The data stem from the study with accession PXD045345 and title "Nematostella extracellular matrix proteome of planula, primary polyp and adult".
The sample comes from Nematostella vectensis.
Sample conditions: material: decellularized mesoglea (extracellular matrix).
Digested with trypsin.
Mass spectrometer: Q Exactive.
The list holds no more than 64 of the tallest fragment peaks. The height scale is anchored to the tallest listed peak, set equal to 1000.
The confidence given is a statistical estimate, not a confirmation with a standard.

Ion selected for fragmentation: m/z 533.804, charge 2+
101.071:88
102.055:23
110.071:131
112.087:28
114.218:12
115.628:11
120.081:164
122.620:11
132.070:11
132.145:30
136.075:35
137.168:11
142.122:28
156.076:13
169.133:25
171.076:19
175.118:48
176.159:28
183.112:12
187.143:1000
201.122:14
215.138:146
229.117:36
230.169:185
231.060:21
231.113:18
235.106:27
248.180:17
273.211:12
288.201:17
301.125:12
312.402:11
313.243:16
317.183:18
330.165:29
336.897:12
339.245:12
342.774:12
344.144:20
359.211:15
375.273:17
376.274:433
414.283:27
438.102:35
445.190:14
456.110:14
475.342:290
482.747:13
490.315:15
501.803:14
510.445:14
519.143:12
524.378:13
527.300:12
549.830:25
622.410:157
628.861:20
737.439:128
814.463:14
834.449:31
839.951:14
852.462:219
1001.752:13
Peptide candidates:
- TLDDFVK(+229.16), fairly confident
Modifications: a TMT 6/10/11-plex tag on K7
Elemental formula: C46[13C]4H80N9[15N]O15
Bonds covered: 5 of 6
Protein match: Protein disulfide-isomerase (NEMVEDRAFT_v1g118540, A7SHH5)
Precursor neutral mass: 1065.593 Da
What each peak is: 120.081 immonium F; 187.143 a2; 201.122 internal-LD-CO; 215.138 b2; 229.117 internal-LD; 230.169 tag ion; 231.060 internal-DD; 330.165 b3; 344.144 internal-LDD; 376.274 y1; 445.190 b4; 475.342 y2; 622.410 y3; 737.439 y4; 834.449 y5-H2O; 852.462 y5